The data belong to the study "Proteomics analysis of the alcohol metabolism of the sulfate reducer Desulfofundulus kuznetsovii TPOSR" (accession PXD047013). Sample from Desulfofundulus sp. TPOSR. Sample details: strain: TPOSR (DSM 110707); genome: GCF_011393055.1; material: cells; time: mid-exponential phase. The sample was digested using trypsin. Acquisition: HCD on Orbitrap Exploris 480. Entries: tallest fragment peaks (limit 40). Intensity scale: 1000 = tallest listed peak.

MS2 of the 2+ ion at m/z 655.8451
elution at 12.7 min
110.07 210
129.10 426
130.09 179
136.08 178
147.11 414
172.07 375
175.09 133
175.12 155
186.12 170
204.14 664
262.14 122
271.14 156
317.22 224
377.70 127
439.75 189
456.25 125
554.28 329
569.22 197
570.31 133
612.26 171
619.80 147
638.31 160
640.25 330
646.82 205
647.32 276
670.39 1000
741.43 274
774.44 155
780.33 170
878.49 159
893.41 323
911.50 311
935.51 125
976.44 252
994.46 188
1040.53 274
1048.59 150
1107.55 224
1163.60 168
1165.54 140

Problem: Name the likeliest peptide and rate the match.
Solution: GNVEHENITIGK
Confidence: 99%

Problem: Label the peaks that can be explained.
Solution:
- immonium H, 110.07
- y1-H2O, 129.10
- y1-NH3, 130.09
- y1, 147.11
- b2, 172.07
- y2-H2O, 186.12
- y2, 204.14
- b3, 271.14
- y3, 317.22
- y8²⁺, 456.25
- b10²⁺, 554.28
- y10²⁺, 570.31
- y7, 774.44
- b7, 780.33
- b8, 893.41
- y8, 911.50
- b9-H2O, 976.44
- b9, 994.46
- y9, 1040.53
- b10, 1107.55